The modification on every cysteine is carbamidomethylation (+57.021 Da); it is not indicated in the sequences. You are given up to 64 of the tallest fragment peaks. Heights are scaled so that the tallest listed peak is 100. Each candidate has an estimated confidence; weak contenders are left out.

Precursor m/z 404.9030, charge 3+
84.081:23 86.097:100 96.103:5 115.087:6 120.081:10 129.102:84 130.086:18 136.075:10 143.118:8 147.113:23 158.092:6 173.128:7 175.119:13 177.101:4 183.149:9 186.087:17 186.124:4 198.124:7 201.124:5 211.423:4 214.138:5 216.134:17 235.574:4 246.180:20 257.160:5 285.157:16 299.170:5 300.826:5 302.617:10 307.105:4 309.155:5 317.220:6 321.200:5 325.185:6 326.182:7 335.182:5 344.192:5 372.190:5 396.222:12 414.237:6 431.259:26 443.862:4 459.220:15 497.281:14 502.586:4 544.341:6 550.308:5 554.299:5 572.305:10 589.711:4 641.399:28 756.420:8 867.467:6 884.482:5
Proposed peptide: LSKQDPINAVK (99%)
Modified residues: none | Matched intensity: 79% | Backbone bonds with an ion: 10 of 10 | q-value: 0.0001 | Protein match: Calnexin (ASPBRDRAFT_27695, A0A1L9USY7) | Measured neutral mass: 1211.687 Da | Order not fixed by the main ion series: none
Peak identities:
mz,ion
147.113,y(1)+
246.180,y(2)+
317.220,y(3)+
431.259,y(4)+
216.134,y(4)++
544.341,y(5)+
641.399,y(6)+
321.200,y(6)++
756.420,y(7)+
884.482,y(8)+
550.308,y(10)++
201.124,b(2)+
572.305,b(5)+
335.182,b(6)++
129.102,y(1)-H2O+
130.086,y(1)-NH3+
414.237,y(4)-NH3+
867.467,y(8)-NH3+
554.299,b(5)-H2O+
326.182,b(6)-H2O++
173.128,a(2)+
158.092,int NA-CO
186.087,int NA
257.160,int KQ
285.157,int NAV
299.170,int INA
325.185,int PIN
344.192,int SKQ
372.190,int KQD
396.222,int PINA
459.220,int SKQD
84.081,immonium K-NH3
86.097,immonium L/I

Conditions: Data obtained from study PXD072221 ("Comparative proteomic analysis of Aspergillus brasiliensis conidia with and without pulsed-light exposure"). Organism: Aspergillus brasiliensis CBS 101740. Sample conditions: strain: CBS 101740; material: conidia; treatment: untreated control; dose: 0 J/cm2. Enzyme: trypsin. The instrument was Q Exactive HF.